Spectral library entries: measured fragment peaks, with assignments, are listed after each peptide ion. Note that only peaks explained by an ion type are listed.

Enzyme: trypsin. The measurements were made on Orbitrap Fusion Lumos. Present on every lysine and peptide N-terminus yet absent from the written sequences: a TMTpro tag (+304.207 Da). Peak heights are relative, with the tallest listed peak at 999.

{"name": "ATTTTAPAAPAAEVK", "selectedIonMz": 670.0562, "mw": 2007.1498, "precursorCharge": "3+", "mass": [141.102, 169.097, 201.087, 240.134, 305.213, 341.182, 369.176, 376.251, 408.227, 451.319, 459.782, 477.298, 550.388, 560.333, 578.347, 679.428, 750.467, 752.447, 762.431, 780.441, 821.505, 823.484, 833.467, 851.478, 900.544, 918.556, 989.593, 991.576, 1019.568, 1060.629, 1062.607, 1090.605, 1157.683], "intensity": [173, 420, 22, 480, 44, 62, 276, 113, 62, 809, 323, 121, 529, 36, 165, 305, 437, 37, 329, 378, 220, 89, 355, 999, 25, 677, 46, 35, 175, 22, 39, 210, 58], "assignment": ["internal-AP-CO", "internal-AP", "internal-AE", "internal-APA", "cleaved tag", "internal-TAPA", "internal-PAAE", "b1+", "internal-PAAPA", "y1+", "y6++", "b2+", "y2+", "b3-H2O+", "b3+", "y3+", "y4+", "a5+", "b5-H2O+", "b5+", "y5+", "a6+", "b6-H2O+", "b6+", "y6-H2O+", "y6+", "y7+", "a8+", "b8+", "y8+", "a9+", "b9+", "y9+"]}
Conf.: 0.99